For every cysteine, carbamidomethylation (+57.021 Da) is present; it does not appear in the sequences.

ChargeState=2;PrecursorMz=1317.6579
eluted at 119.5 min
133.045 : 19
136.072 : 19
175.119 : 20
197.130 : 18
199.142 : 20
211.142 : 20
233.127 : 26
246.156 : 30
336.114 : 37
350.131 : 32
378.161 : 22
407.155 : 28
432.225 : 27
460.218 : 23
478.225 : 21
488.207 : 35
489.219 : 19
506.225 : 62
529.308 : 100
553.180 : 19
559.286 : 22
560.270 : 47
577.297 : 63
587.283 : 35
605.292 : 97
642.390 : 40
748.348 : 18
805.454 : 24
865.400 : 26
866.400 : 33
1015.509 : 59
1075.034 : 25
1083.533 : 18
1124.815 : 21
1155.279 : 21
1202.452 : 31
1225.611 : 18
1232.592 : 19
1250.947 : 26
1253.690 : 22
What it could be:
* VAGYDVPYPLYALEDYYLPSVAR [0.90]
PTMs: none; Calculated mass: 2633.3054 Da; Intensity explained: 57%; Cleavages seen: 10 of 22; Source protein: 2-oxoisovalerate dehydrogenase (pdhB1, I3R8Q7)
Peak identities:
175.119	y1
197.130	internal VP
211.142	internal PL
246.156	y2
407.155	internal AGYD
478.225	a5
488.207	b5-H2O
506.225	b5
529.308	y5
577.297	a6
587.283	b6-H2O
605.292	b6
642.390	y6
805.454	y7
865.400	b8
1015.509	y17(2+)
1083.533	y9
1232.592	y21(2+)

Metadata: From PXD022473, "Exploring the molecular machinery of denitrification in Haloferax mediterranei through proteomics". Sample source (organism): Haloferax mediterranei ATCC 33500. The sample: strain: R-4 (ATCC 33500); material: membrane fraction (detergent micelles); genotype: wild type; treatment: anaerobic with 50 mM nitrate (denitrifying); time: 6 days anaerobic incubation; medium: 20% salt water with 0.5% yeast extract; extract: Triton X-100 solubilised membrane proteins; method: reversed-phase peptide LC, positive ESI QTOF, Auto MS/MS. Enzymatic digestion was performed using trypsin. The method of fragmentation was CID.